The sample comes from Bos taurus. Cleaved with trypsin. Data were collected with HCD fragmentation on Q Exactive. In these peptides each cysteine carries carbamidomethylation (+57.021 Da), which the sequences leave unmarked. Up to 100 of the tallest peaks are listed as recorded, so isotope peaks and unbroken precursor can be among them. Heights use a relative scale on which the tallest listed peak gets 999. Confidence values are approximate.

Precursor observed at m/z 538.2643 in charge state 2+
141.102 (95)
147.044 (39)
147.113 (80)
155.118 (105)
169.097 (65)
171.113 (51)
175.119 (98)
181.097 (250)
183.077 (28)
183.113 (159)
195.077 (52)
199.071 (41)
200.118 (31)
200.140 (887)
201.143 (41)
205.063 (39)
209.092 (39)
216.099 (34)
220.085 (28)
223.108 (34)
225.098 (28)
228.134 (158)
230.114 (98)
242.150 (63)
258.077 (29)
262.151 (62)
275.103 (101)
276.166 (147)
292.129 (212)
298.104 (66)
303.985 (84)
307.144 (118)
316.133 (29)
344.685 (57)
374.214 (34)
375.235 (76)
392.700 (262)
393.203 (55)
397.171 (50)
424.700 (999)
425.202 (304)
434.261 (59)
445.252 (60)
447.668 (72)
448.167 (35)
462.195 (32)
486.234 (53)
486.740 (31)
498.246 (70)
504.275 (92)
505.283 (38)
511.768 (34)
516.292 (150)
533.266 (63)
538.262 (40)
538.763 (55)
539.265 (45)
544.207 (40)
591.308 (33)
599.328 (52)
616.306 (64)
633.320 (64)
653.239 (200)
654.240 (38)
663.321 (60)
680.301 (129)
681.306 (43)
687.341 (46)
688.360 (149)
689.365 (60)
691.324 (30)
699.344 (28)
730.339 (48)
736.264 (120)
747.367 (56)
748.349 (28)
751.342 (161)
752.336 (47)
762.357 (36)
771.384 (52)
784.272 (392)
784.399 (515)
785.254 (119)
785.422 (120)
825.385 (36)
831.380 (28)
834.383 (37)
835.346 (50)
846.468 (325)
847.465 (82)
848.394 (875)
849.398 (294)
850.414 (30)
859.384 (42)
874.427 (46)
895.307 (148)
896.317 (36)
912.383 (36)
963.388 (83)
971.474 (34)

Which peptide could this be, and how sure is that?
#1 NLPAM(ox)QETR	0.99

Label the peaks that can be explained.
175.119 y1, 276.166 y2, 533.266 y4, 680.301 y5, 751.342 y6, 848.394 y7, 424.700 y7²⁺, 228.134 b2, 616.306 y5-CH4SO, 687.341 y6-CH4SO, 784.399 y7-CH4SO, 392.700 y7-CH4SO²⁺, 200.140 a2, 538.262 precursor²⁺, 316.133 int. PAM(ox), 201.143 a2 M+1, 393.203 y7-CH4SO²⁺ M+1, 425.202 y7²⁺ M+1, 681.306 y5 M+1, 849.398 y7 M+1
Looks chimeric with: EGDLM(ox)AAQAR, 2+, precursor 539.25. Ions: 374.214 y3, 445.252 y4, 516.292 y5, 663.321 y6